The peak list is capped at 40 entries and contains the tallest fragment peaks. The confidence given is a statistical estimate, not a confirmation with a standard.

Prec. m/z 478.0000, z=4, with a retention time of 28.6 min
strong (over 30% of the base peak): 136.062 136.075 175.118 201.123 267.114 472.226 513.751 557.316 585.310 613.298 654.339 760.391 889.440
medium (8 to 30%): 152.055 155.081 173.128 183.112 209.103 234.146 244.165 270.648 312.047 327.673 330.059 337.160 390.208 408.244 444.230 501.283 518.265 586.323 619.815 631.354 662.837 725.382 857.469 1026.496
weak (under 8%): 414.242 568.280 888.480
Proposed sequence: RNSNLVGAAHEELQQSR [0.90]
PTMs: none | Error: +7.7 ppm | Explained intensity: 63% | From protein: Prelamin-A/C (LMNA, P02545) | Residues: 280-296 | Taxon: Homo sapiens | Neutral mass: 1907.971 Da
Marked peaks:
  175.118 y1
  209.103 internal AH
  337.160 internal GAAH
  390.208 y3
  444.230 a4
  472.226 b4
  513.751 y8^2
  518.265 y4
  557.316 a5
  568.280 b5-NH3
  585.310 b5
  613.298 y11^2
  631.354 y5
  662.837 y12^2
  760.391 y6
  889.440 y7
  1026.496 y8

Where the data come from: Sample: Homo sapiens. Experimental condition: material: saphenous vein tissue; clinical group: varicose vein; extract: 4 M guanidine hydrochloride extract. Method used for fragmentation: HCD.